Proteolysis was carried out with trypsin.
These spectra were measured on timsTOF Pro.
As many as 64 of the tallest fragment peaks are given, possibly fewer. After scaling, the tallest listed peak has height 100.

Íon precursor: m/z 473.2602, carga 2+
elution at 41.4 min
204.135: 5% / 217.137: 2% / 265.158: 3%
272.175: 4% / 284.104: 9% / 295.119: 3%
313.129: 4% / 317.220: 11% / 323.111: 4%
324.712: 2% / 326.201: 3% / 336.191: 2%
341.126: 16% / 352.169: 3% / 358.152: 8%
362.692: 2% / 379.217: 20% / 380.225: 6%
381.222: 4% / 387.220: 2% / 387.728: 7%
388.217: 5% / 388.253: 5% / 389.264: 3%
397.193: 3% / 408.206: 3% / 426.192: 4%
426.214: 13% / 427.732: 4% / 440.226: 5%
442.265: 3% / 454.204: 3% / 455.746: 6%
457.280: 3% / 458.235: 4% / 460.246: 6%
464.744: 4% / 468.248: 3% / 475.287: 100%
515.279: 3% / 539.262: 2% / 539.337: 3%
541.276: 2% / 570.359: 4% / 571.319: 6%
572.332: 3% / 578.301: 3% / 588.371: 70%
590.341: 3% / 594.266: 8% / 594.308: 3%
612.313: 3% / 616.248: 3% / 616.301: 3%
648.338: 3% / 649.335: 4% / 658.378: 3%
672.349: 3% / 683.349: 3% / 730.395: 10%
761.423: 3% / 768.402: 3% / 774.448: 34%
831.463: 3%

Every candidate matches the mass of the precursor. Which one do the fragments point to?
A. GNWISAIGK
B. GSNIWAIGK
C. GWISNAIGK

A, sequence GNWISAIGK.

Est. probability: 0.99
Assignments:
| m/z | ion |
|---|---|
| 204.135 | y2 |
| 317.220 | y3 |
| 341.126 | b3-NH3 |
| 358.152 | b3 |
| 379.217 | y7-NH3(2+) |
| 387.728 | y7(2+) |
| 388.253 | y4 |
| 454.204 | b4-NH3 |
| 457.280 | y5-H2O |
| 464.744 | precursor-NH3(2+) |
| 475.287 | y5 |
| 570.359 | y6-H2O |
| 588.371 | y6 |
| 774.448 | y7 |